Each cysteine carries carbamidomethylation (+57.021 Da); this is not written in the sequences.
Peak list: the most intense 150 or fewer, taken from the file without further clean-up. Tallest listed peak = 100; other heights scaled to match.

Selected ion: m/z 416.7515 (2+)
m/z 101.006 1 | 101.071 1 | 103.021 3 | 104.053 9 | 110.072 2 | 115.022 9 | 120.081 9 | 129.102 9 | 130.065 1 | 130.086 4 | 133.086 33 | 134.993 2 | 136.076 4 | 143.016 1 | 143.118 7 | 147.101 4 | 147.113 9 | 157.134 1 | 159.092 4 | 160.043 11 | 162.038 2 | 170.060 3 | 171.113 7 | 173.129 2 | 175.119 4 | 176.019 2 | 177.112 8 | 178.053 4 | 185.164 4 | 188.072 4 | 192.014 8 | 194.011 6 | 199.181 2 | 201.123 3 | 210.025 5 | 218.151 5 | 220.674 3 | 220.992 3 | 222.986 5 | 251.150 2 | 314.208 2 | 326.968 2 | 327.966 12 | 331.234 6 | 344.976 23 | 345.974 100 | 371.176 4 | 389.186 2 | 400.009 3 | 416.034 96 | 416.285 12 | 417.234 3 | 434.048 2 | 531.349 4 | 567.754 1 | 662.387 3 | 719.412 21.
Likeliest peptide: LGMSLLAK
Confidence: 0.99
PTMs: none
Molecular formula: C37H69N9O10S
Mass error: -0.4 ppm
Cleavages seen: 7 of 7
Observed mass: 831.488 Da
Annotation:
ion	m/z
immonium M	104.053
y1-H2O	129.102
y1-NH3	130.086
a2	143.118
y1	147.113
b2	171.113
y2-NH3	201.123
y2	218.151
y3-NH3	314.208
y3	331.234
b4-H2O	371.176
b4	389.186
y5	531.349
y6	662.387
y7	719.412

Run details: Protease: trypsin. Mass spectrometer: Orbitrap Fusion. The software merged each recognised isotope cluster into one peak at charge 1.